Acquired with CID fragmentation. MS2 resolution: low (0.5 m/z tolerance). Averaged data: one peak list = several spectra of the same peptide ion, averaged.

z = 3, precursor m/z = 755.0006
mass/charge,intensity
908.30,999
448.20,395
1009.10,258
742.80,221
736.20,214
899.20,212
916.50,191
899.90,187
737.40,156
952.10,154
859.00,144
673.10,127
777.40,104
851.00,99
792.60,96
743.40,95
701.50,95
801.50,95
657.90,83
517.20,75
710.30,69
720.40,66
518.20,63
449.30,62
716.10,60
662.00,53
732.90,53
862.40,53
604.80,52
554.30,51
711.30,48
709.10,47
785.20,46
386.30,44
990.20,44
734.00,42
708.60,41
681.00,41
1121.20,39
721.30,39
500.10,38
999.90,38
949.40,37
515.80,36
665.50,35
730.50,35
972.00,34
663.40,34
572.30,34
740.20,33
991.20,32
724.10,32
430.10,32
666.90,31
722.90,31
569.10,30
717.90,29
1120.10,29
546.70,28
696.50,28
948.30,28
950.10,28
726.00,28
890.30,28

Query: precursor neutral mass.
2261.980 Da [(m/z − 1.00728) × 3].

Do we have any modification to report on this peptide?
No reportable modification.

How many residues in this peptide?
Peptide length = 20 residues.

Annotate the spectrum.
448.20  y4
862.40  y8
949.40  y9 +S
572.30  y11^2 +GH
665.50  y12^2 +W
777.40  y14^2 +HS
859.00  y15^2 +Y
916.50  y16^2 +D
952.10  y17^2 +A
1009.10  y18^2 +N
673.10  y18^3
710.30  b6
657.90  b11^2
701.50  b12^2 +S
801.50  b14^2 +TV
851.00  b15^2 +V
908.30  b16^2 +D
742.80  b13-H2O^2
792.60  b14-H2O^2
449.30  y4 iso1

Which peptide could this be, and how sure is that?
DMNADYHSWGHSTVVDPFGK - confident, 99%

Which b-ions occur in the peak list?
b6, b11, b12, b14, b15 and b16.